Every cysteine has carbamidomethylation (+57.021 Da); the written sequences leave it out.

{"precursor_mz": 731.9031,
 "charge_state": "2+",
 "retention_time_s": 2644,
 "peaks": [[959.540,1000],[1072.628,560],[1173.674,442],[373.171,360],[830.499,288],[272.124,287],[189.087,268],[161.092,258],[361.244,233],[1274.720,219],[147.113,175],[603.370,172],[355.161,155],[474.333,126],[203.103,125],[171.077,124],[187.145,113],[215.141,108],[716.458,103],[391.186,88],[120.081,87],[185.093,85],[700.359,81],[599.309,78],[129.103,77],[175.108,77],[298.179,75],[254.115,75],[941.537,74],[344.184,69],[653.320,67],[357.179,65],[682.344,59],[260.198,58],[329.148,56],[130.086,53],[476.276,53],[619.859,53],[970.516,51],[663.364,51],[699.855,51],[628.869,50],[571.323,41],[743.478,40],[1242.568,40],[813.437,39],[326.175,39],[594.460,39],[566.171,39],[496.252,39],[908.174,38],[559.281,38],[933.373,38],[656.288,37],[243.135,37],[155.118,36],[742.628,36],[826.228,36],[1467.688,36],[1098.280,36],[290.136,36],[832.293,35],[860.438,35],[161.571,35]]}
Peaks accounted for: 147.113 y1 | 260.198 y2 | 361.244 y3 | 474.333 y4 | 603.370 y5 | 716.458 y6 | 830.499 y7 | 959.540 y8 | 1072.628 y9 | 1173.674 y10 | 1274.720 y11 | 189.087 b2 | 290.136 b3 | 391.186 b4 | 860.438 b8 | 129.103 y1-H2O | 130.086 y1-NH3 | 941.537 y8-H2O | 171.077 b2-H2O | 272.124 b3-H2O | 373.171 b4-H2O | 161.092 a2 | 175.108 int(TT-CO) | 185.093 int(TT-H2O) | 187.145 int(TI-CO) | 203.103 int(TT) | 215.141 int(TI) | 243.135 int(IE) | 344.184 int(TIE) | 357.179 int(IEN)
Top hit: TSTTIENIEITIK - confident
Modifications: none
Backbone bonds with an ion: 11 of 12
Protein: Gamma-adducin (ADD3, Q9UEY8)
Taxon: Homo sapiens
Order not shown by the fragments: T1-S2

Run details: The biological material was derived from Homo sapiens. Fragmentation by HCD.